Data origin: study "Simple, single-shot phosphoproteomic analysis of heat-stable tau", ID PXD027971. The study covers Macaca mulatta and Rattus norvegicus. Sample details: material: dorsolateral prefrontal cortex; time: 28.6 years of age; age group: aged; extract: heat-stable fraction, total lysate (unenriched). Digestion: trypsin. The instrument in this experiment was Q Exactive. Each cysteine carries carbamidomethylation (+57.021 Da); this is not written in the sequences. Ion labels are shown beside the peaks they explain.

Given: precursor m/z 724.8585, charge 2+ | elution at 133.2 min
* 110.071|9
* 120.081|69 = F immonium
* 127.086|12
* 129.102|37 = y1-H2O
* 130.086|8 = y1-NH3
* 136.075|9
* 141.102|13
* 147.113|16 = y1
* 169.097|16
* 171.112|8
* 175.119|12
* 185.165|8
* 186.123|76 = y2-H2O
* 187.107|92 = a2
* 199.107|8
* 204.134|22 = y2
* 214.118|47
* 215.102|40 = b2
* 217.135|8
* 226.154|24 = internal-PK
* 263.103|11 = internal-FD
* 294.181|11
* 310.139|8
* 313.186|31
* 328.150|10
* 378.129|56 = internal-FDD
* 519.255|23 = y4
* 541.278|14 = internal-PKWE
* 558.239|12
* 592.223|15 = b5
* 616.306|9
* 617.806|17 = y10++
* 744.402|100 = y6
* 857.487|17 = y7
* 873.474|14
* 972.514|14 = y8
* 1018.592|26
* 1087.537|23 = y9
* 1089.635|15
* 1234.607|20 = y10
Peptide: DVFDDIPKWEGK
Posterior probability: 0.99
Calculated mass: 1447.6983 Da | Precursor mass error: +2.8 ppm | Matched intensity: 71% | Backbone bonds with an ion: 8 of 11 | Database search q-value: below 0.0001 | Order taken from the database: D1-V2, P7-K8, W9-E10